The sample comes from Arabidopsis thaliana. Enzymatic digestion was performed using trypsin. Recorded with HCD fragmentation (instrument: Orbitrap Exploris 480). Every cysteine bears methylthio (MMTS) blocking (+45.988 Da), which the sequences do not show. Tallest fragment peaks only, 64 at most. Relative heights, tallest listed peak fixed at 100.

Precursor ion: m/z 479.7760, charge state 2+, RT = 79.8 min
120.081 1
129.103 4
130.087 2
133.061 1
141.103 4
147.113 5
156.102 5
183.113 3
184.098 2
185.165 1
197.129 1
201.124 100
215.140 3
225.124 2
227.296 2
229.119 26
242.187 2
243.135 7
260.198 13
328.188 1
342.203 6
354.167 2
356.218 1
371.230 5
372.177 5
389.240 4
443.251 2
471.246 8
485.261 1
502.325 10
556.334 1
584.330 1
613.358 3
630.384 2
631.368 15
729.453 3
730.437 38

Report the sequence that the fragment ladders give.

The precursor sits at m/z 479.7760 with charge 2+, so the neutral mass is 957.537 Da.

y series, reading in from the C-terminus, initial value water plus a proton (19.018):
y1 147.113: +128.095 = K
y2 260.198: +113.085 = L/I
y3 389.240: +129.042 = E
y4 502.325: +113.085 = L/I
y5 631.368: +129.043 = E
y6 730.437: +99.069 = V
Delta mass, final y ion to intact peptide (MH+): 228.11 = a gap consistent with D + L/I, or E + V, or M + P

Stepping through the b ions from the N-terminus, beginning from a proton (1.007):
b2 229.119: +228.112 = a gap consistent with D + L/I, or E + V, or M + P
b3 328.188: +99.069 = V

So far the sequence reads [gap 228.112]VELELK, with masses in place of the unread parts. Mass does not tell L from I, so L stands for either.

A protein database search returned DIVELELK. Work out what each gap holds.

- DI: calculated 228.111, observed 228.112
Whole peptide: calculated 957.538 Da, measured 957.537.

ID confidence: firm, 99%
Assignments:
147.113  y1
260.198  y2
389.240  y3
502.325  y4
631.368  y5
730.437  y6
229.119  b2
328.188  b3
129.103  y1-H2O
130.087  y1-NH3
242.187  y2-H2O
371.230  y3-H2O
613.358  y5-H2O
201.124  a2
215.140  int. EL-CO
225.124  int. EL-H2O
243.135  int. EL
342.203  int. IVE
354.167  int. ELE-H2O
356.218  int. LEL
372.177  int. ELE
471.246  int. VELE
485.261  int. ELEL